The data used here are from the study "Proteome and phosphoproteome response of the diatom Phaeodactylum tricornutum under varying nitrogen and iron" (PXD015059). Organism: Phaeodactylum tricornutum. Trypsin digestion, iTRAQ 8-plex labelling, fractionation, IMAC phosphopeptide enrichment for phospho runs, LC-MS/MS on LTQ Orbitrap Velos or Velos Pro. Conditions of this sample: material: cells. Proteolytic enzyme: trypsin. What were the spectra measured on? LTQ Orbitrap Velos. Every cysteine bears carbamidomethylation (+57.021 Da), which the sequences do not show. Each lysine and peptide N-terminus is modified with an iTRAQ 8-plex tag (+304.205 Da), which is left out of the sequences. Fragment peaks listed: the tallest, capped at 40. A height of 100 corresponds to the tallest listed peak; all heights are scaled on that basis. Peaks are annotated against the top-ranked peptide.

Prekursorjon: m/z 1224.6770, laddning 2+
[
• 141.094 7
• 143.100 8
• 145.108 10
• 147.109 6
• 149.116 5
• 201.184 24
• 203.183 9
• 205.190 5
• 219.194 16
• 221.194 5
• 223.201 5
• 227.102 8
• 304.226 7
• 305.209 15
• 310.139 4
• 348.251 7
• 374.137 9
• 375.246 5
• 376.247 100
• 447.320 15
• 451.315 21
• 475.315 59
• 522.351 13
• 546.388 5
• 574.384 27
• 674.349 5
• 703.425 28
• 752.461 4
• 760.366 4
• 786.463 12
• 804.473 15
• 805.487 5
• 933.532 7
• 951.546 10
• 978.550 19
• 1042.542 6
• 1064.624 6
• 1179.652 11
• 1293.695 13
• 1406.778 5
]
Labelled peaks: 451.32 -> y1, 522.35 -> y2, 1042.54 -> y6, 376.25 -> b1, 475.32 -> b2, 574.38 -> b3, 703.43 -> b4, 804.47 -> b5, 951.55 -> b6, 1064.62 -> b7, 1179.65 -> b8, 1293.70 -> b9, 1406.78 -> b10, 752.46 -> y4-CH4SO, 978.55 -> y6-CH4SO, 786.46 -> b5-H2O, 933.53 -> b6-H2O, 348.25 -> a1, 447.32 -> a2, 546.39 -> a3, 227.10 -> int. PE, 374.14 -> int. PEM[+15.9949], 305.21 -> tag ion
Best candidate: AVVETFLDNLPEM[+15.9949]FAK, 0.99
PTMs: oxidation on M13; Elemental formula: C98[13C]14H178N24[15N]2O32S; Calculated mass: 2447.3232 Da; Precursor mass error: +6.7 ppm; Share of listed intensity explained: 76%; Backbone bonds with an ion: 12 of 15; From protein: Uncharacterized protein (PTTT1_LOCUS7803, A0A8J9S126); Residues: 220-235; Measured neutral mass: 2447.339 Da; Stretches of unproven order: P11-F14